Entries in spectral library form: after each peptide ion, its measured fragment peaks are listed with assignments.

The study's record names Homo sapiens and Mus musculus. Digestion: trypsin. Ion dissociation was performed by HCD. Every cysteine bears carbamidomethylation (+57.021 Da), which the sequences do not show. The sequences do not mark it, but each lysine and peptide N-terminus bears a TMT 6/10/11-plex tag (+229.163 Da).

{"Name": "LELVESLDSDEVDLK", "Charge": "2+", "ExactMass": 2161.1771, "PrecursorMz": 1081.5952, "moz": [173.149, 175.156, 178.292, 186.153, 188.159, 201.123, 229.164, 230.170, 243.134, 245.078, 248.180, 313.242, 315.259, 316.152, 318.095, 332.108, 343.254, 375.272, 376.276, 427.181, 444.302, 471.298, 472.297, 488.355, 489.360, 546.203, 557.386, 584.384, 585.274, 585.380, 604.386, 629.241, 647.252, 656.453, 684.449, 703.454, 785.492, 813.490, 832.495, 872.526, 882.514, 900.523, 947.525, 995.596, 1013.604, 1034.554, 1072.588, 1128.630, 1149.585, 1215.662, 1262.671, 1312.686, 1330.690, 1349.692, 1431.733, 1459.722, 1478.731, 1558.797, 1577.800, 1655.822, 1673.827, 1690.915, 1786.888, 1932.990], "i": [54, 42, 18, 38, 73, 28, 20, 999, 33, 18, 18, 24, 235, 26, 21, 24, 311, 18, 435, 19, 182, 25, 881, 18, 773, 20, 155, 29, 23, 604, 205, 20, 18, 84, 382, 87, 54, 338, 131, 36, 77, 158, 37, 45, 35, 157, 19, 172, 64, 20, 42, 25, 103, 76, 19, 65, 63, 29, 37, 17, 82, 19, 17, 18], "annotation": ["", "", "", "", "", "int. SL", "", "tag ion", "int. EL", "int. DE", "", "", "a1", "int. VES", "int. DSD", "int. SDE", "b1", "", "y1", "", "a2", "", "b2", "", "y2", "", "a3", "", "", "b3", "y3", "", "", "a4", "b4", "y4", "a5", "b5", "y5", "a6", "b6-H2O", "b6", "y6", "b7-H2O", "b7", "y7", "parent-H2O^2+", "b8", "y8", "b9", "y9", "b10-H2O", "b10", "y10", "a11", "b11", "y11", "b12", "y12", "b13-H2O", "b13", "", "", ""]}
Confidence in the match: 99%

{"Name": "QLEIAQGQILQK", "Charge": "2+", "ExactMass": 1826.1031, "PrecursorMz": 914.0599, "moz": [173.150, 175.119, 175.157, 176.159, 186.087, 188.160, 230.170, 243.133, 247.196, 248.182, 273.212, 297.119, 299.172, 301.207, 330.234, 358.229, 372.244, 376.275, 402.212, 419.239, 429.265, 443.318, 471.312, 487.306, 498.273, 504.334, 533.284, 543.307, 572.358, 600.354, 617.417, 628.392, 656.389, 685.442, 713.435, 730.498, 756.471, 784.472, 801.513, 867.493, 881.955, 884.533, 905.533, 969.553, 986.572, 1026.619, 1043.635, 1069.613, 1097.608, 1107.520, 1114.666, 1115.682, 1210.684, 1227.752, 1323.767, 1356.786, 1469.871, 1605.764, 1607.793, 1651.930, 1652.909, 1669.933, 1671.927, 1672.955], "i": [37, 75, 45, 47, 56, 87, 999, 33, 54, 42, 61, 34, 35, 70, 186, 511, 35, 309, 52, 51, 52, 88, 316, 85, 48, 268, 58, 100, 130, 754, 258, 80, 62, 94, 355, 110, 40, 207, 49, 34, 120, 39, 47, 99, 69, 37, 69, 76, 208, 46, 157, 36, 86, 44, 39, 43, 61, 55, 31, 31, 37, 77, 35, 33], "annotation": ["", "", "", "", "int. QG", "", "tag ion", "int. LE", "", "", "", "", "int. GQI", "", "a1", "b1", "", "y1", "", "", "", "a2", "b2", "y2-NH3", "", "y2", "", "", "a3", "b3", "y3", "", "", "a4", "b4", "y4", "", "b5", "", "", "", "", "parent-NH3^2+", "b7", "", "y7-NH3", "y7", "a8", "b8", "", "y8", "", "b9", "y9", "b10", "y10", "y11", "", "", "", "", "", "", ""]}
Confidence in the match: 99%